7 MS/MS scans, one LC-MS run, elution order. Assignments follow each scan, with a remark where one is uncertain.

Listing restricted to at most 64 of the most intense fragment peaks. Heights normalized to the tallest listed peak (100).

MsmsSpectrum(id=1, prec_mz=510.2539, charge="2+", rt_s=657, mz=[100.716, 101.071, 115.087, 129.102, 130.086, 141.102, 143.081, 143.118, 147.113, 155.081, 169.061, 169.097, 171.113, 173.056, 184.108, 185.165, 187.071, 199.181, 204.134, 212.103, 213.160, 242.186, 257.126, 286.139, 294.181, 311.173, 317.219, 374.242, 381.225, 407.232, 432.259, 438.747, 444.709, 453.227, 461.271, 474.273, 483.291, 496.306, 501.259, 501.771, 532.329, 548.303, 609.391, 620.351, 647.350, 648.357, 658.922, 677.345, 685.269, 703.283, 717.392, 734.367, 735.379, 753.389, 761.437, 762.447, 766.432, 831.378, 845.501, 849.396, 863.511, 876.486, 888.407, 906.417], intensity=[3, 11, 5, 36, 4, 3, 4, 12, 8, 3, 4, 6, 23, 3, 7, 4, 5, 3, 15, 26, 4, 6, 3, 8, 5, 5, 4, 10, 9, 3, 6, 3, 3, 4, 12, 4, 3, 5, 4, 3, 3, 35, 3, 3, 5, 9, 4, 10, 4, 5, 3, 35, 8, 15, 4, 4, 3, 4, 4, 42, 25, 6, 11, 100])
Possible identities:
1) DGK(ac)ESSGKAV | probable
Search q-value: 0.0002; Observed mass: 1018.493 Da; Order not shown by the fragments: D1-G2, A9-V10
Fragment annotation: {"y6": 548.303, "y2-H2O": 171.113, "imm K(ac)": 143.118, "y5": 461.271, "y4": 374.242, "y7": 677.345, "b7": 703.283, "b7-H2O": 685.269, "b8": 831.378, "y3": 317.219, "b2": 173.056}

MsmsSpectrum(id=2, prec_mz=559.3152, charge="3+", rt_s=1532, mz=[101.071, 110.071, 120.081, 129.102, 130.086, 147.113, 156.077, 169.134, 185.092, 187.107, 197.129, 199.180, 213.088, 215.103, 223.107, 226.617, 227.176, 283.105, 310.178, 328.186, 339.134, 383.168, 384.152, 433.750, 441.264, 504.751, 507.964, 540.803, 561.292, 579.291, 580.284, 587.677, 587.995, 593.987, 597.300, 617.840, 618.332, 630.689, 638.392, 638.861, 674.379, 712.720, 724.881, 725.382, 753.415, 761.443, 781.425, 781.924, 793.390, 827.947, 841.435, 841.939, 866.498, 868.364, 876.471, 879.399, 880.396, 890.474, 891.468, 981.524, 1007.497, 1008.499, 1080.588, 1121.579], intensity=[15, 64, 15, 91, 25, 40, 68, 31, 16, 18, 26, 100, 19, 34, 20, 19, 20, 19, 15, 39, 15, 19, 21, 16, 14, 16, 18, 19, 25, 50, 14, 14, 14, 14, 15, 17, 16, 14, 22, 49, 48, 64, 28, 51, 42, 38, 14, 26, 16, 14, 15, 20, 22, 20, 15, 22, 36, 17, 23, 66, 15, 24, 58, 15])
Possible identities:
1) GGK(ac)TPIVDLDSKLYK | confident
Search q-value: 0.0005; Observed mass: 1674.924 Da; Order not shown by the fragments: G1-I6, S11-L13
Fragment annotation: {"y1-H2O": 129.102, "y8": 981.524, "y9": 1080.588, "y6": 753.415, "y1": 147.113, "y1-NH3": 130.086, "y5": 638.392, "y7": 866.498, "y9 2+": 540.803, "y7 2+": 433.750, "b4-NH3 2+": 185.092, "b12-H2O 2+": 618.332, "y2": 310.178}

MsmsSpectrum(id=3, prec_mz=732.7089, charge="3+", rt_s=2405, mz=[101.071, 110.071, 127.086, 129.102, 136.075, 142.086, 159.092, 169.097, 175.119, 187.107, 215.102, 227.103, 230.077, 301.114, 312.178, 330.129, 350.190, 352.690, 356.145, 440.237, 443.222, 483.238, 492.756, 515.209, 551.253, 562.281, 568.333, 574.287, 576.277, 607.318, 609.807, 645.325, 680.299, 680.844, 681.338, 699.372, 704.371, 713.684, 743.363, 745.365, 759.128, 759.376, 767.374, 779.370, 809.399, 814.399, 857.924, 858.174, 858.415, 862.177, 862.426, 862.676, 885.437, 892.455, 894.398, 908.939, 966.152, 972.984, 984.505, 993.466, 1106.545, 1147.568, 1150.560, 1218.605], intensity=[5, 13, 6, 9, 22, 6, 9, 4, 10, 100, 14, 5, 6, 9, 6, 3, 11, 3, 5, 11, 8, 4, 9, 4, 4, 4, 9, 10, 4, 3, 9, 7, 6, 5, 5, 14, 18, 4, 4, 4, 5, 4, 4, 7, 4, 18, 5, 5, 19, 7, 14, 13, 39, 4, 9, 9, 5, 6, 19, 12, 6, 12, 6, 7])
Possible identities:
1) DGGEHKWDLIILDPPSFTR | likely
Observed mass: 2195.105 Da
Fragment annotation: {"y6": 704.371, "imm H": 110.071, "y1": 175.119, "imm W": 159.092, "b3": 230.077, "b12-NH3 2+": 680.844, "b10 2+": 576.277, "y6 2+": 352.690, "y5": 607.318}
Apparently also in the isolation window: DVDNALHEVIQTWGHKTPEEAAAYVADMKQHR, charge 5, m/z 732.76; its peaks: b2 215.102, y2 312.178, b3 330.129, y3 440.237, b5 515.209, y4 568.333, y5 699.372, y6 814.399, y7 885.437, b8 894.398, y8 984.505, b9 993.466, b10 1106.545, y9 1147.568, y10 1218.605

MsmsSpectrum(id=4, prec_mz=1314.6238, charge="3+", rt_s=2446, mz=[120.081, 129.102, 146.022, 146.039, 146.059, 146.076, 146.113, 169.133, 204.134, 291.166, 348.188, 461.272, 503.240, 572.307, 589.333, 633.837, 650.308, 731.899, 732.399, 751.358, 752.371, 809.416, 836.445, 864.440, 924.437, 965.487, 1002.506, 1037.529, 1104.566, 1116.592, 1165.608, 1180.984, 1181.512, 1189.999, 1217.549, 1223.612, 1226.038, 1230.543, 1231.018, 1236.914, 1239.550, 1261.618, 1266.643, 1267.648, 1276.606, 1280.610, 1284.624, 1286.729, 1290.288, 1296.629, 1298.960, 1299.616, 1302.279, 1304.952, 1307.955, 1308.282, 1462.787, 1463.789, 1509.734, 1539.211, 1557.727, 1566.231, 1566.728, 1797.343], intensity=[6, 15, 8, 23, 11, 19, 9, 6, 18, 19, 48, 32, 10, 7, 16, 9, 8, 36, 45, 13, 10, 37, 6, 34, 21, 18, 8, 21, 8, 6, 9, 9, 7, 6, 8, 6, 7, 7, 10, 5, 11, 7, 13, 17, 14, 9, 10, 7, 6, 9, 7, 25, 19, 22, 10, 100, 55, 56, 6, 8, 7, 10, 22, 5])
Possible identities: no reliable match
Observed mass: 3940.850 Da

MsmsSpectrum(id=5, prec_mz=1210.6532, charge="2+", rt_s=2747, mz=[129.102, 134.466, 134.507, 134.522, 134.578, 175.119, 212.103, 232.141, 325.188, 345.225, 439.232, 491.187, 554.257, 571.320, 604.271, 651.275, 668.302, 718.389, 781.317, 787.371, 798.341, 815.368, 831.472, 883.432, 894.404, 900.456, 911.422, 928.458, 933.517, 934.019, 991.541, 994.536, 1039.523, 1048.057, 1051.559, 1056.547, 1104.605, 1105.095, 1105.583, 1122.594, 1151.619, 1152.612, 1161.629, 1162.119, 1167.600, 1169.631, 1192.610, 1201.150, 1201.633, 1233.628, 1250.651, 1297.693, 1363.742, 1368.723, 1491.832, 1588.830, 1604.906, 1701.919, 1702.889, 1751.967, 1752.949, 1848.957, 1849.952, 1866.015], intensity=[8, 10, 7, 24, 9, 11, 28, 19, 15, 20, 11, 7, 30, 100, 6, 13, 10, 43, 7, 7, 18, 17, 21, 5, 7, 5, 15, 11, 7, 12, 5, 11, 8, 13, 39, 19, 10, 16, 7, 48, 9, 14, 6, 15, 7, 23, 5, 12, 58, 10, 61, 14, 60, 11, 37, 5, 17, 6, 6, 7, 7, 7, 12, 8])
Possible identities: no confident match
Observed mass: 2419.292 Da
Seems to contain ions of: PNINDNFLKLQAGYLFPEIGR, charge 2, m/z 1210.14; its peaks: y1 175.119, b2 212.103, y2 232.141, b3 325.188, y3 345.225, b4 439.232, b5 554.257, y5 571.320, b6 668.302, y6 718.389, b7 815.368, y7 831.472, b8 928.458, y8 994.536, y9 1051.559, b9 1056.547, y10 1122.594, b10 1169.631, y11 1250.651, b11 1297.693, y12 1363.742, b12 1368.723, y13 1491.832, y14 1604.906, b16 1848.957, y16 1866.015

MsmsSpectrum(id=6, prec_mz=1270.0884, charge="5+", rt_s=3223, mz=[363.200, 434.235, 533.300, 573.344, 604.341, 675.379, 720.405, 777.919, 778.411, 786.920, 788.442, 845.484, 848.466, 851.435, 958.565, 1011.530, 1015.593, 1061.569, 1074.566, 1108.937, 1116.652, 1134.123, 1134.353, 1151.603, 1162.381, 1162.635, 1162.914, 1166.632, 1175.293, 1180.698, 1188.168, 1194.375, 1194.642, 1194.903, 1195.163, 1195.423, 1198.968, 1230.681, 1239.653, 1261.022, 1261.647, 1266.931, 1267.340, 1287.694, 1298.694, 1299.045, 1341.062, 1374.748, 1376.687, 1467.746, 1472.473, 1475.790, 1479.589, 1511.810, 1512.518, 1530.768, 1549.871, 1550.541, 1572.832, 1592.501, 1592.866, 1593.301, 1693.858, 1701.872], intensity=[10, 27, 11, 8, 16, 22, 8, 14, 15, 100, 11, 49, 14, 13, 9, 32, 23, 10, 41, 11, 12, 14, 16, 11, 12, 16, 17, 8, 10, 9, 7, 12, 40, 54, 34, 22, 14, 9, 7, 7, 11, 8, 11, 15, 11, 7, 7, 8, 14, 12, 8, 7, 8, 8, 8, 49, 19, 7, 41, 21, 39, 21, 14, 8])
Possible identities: unknown
Observed mass: 6345.406 Da

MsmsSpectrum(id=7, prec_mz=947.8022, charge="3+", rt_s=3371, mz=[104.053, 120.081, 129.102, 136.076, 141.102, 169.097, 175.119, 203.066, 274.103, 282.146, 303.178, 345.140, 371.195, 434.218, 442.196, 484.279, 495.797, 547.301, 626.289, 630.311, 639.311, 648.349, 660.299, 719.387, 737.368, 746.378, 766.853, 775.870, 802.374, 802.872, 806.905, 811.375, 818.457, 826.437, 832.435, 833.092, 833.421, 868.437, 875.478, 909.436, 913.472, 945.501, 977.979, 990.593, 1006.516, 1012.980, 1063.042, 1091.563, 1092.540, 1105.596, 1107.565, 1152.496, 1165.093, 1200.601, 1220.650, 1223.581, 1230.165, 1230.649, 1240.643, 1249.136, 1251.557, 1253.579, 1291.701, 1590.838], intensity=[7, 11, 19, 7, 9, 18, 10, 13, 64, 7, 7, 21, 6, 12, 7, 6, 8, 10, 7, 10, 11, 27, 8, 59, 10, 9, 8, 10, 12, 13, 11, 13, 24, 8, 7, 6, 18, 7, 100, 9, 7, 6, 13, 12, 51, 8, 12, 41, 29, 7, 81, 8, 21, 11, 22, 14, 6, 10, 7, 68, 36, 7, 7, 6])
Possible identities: no confident match
Observed mass: 2840.385 Da

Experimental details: The sample was prepared from Akkermansia muciniphila ATCC BAA-835. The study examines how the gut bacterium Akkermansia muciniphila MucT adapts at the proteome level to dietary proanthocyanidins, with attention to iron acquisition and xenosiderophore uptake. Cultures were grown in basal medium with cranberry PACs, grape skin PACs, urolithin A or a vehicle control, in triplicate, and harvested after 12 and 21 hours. Conditions of this sample: strain: MucT (ATCC BAA-835); material: cells; medium: basal medium; treatment: vehicle control; time: 21 h. Digested with trypsin. Spectra were recorded on Orbitrap Exploris 480 using HCD fragmentation.